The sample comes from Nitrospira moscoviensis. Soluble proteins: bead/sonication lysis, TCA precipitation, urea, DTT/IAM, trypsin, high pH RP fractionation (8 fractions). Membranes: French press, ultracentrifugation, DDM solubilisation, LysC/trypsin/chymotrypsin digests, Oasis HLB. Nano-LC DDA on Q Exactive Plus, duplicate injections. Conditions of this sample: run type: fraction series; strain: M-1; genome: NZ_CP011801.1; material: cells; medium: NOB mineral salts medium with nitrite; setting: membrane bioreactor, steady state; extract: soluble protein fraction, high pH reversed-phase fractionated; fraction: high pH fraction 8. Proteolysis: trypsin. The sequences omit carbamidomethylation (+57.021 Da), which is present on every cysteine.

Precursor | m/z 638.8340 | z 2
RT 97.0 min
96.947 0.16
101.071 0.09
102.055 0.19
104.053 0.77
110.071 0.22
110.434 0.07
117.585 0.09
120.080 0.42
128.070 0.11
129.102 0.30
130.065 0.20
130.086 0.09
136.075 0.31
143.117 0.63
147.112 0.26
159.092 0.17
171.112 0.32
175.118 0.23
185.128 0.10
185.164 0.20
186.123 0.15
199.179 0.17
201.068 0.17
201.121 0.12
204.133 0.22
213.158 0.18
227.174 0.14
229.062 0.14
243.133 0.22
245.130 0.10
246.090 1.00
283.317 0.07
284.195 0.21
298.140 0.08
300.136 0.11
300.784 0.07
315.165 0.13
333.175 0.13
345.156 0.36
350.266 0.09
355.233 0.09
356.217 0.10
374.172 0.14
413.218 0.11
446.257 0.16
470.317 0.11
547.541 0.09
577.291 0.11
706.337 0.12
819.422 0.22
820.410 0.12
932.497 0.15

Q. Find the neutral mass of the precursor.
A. Neutral mass = 2 × (m/z − 1.00728) = 1275.653 Da.

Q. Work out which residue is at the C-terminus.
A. K, that is, lysine.

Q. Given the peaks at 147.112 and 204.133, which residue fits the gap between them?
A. With a residue mass of 57.021, glycine (G) matches the gap of 57.021.

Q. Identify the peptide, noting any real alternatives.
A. MNVILEMLEGK
Estimated confidence: 0.99

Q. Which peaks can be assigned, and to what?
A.
| m/z | ion |
|---|---|
| 147.112 | y1 |
| 204.133 | y2 |
| 333.175 | y3 |
| 446.257 | y4 |
| 577.291 | y5 |
| 706.337 | y6 |
| 819.422 | y7 |
| 932.497 | y8 |
| 246.090 | b2 |
| 345.156 | b3 |
| 129.102 | y1-H2O |
| 130.086 | y1-NH3 |
| 186.123 | y2-H2O |
| 315.165 | y3-H2O |
| 229.062 | b2-NH3 |
| 356.217 | ILE internal |
| 374.172 | LEM internal |
| 102.055 | imm(E) |
| 104.053 | imm(M) |

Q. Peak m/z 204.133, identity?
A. m/z 204.133 is assigned as y2, that is, the last 2 residues (GK), charge 1+.